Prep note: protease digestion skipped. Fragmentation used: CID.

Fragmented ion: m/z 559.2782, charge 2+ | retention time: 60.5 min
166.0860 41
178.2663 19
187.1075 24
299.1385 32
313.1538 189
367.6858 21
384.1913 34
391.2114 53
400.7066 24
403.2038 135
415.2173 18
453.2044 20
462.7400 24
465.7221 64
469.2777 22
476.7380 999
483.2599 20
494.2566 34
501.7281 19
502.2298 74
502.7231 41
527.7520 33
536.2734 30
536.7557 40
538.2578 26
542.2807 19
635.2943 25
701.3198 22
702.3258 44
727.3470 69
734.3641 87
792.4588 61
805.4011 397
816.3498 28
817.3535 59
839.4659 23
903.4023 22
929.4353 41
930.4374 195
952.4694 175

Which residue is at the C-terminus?
Phenylalanine, i.e. F.

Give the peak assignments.
m/z 166.0860: y1 +F
m/z 313.1538: y2 +F
m/z 384.1913: y3 +A
m/z 483.2599: y4 +V
m/z 727.3470: y6 +PM[Oxidation]
m/z 391.2114: b3 +RYA
m/z 635.2943: b5 +PM[Oxidation]
m/z 734.3641: b6 +V
m/z 367.6858: b6++
m/z 805.4011: b7 +A
m/z 403.2038: b7++
m/z 952.4694: b8 +F
m/z 476.7380: b8++

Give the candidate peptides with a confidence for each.
* RYAPM[Oxidation]VAFF (0.99)
Probable co-eluting peptide: SVLDYFSER [z=2] - b2 187.1075, b4 415.2173, y4 538.2578, y5 701.3198, y6 816.3498, y7 929.4353